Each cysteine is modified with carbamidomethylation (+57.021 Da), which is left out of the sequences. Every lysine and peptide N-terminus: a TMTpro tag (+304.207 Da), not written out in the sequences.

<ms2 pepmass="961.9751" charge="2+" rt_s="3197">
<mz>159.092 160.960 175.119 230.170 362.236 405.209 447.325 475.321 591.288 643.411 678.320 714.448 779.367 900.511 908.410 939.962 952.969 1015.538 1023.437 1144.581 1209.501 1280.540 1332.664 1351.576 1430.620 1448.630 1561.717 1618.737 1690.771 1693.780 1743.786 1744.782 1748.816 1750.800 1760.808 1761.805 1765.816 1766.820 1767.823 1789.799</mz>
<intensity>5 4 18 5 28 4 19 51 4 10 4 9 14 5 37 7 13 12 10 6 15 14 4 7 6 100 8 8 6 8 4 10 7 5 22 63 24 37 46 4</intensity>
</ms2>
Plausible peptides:
1. GLPAAGEDETSWTER, 99%
Elemental formula: C76[13C]7H128N20[15N]2O30; Precursor error: +0.7 ppm; Share of listed intensity explained: 62%; Protein's organism: Mus musculus; Termini: one end was not made by the enzyme; Residues whose order the peaks leave open: G6-E7, T13-E14
Fragment annotation: 175.119 is y1 | 405.209 is y3 | 591.288 is y4 | 678.320 is y5 | 779.367 is y6 | 908.410 is y7 | 1023.437 is y8 | 1209.501 is y10 | 1280.540 is y11 | 1351.576 is y12 | 1448.630 is y13 | 1561.717 is y14 | 362.236 is b1 | 475.321 is b2 | 643.411 is b4 | 714.448 is b5 | 900.511 is b7 | 1015.538 is b8 | 1144.581 is b9 | 1332.664 is b11 | 1748.816 is b14 | 1430.620 is y13-H2O | 447.325 is a2 | 952.969 is prec-H2O²⁺ | 159.092 is imm. W

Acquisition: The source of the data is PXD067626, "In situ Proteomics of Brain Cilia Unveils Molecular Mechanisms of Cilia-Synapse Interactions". The sample was taken from Mus musculus. Sample details: extract: streptavidin-enriched biotinylated proteins; fraction: fraction 1. The protein sample was treated with trypsin for digestion. Fragmented by HCD.